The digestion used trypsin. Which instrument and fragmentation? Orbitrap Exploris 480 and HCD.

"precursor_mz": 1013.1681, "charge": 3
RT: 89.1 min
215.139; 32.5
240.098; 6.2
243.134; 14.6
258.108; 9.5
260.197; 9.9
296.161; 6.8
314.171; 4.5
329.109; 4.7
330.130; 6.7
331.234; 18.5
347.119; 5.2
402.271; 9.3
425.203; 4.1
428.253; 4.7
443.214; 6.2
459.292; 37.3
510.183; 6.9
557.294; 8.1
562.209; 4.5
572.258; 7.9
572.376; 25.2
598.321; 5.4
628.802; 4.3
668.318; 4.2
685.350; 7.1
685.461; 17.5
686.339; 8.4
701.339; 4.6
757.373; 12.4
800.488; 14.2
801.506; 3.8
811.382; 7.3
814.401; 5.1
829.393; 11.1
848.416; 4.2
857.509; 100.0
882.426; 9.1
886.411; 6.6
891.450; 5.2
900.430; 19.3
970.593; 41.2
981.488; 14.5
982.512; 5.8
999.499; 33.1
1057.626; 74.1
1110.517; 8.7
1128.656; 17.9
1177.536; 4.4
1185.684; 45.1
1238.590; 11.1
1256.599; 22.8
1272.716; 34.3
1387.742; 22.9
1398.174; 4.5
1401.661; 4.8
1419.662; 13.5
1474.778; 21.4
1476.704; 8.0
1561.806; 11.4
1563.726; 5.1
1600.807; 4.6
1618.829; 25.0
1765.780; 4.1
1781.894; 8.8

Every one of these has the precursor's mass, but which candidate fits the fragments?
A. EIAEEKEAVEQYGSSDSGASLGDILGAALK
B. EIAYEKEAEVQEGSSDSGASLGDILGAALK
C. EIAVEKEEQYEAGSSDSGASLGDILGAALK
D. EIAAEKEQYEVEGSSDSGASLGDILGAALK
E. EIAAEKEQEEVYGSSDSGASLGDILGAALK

EIAEEKEAVEQYGSSDSGASLGDILGAALK (A).

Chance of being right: 99%
Peak labels:
a2 215.139
int EQ-H2O 240.098
b2 243.134
int EQ 258.108
y2 260.197
b3-H2O 296.161
b3 314.171
int AEE 330.130
y3 331.234
int GSSD 347.119
y4 402.271
b4-H2O 425.203
int KEAV 428.253
b4 443.214
y5 459.292
b5 572.258
y6 572.376
b11^2 628.802
y7 685.461
y8 800.488
b7-H2O 811.382
b7 829.393
y9 857.509
b8-H2O 882.426
y19^2 891.450
b8 900.430
y10 970.593
b9-H2O 981.488
b9 999.499
y11 1057.626
y12 1128.656
y13 1185.684
b11-H2O 1238.590
b11 1256.599
y14 1272.716
y15 1387.742
y28^2 1398.174
b12-H2O 1401.661
b12 1419.662
y16 1474.778
y17 1561.806
b14 1563.726
y18-H2O 1600.807
y18 1618.829
b16 1765.780
y19 1781.894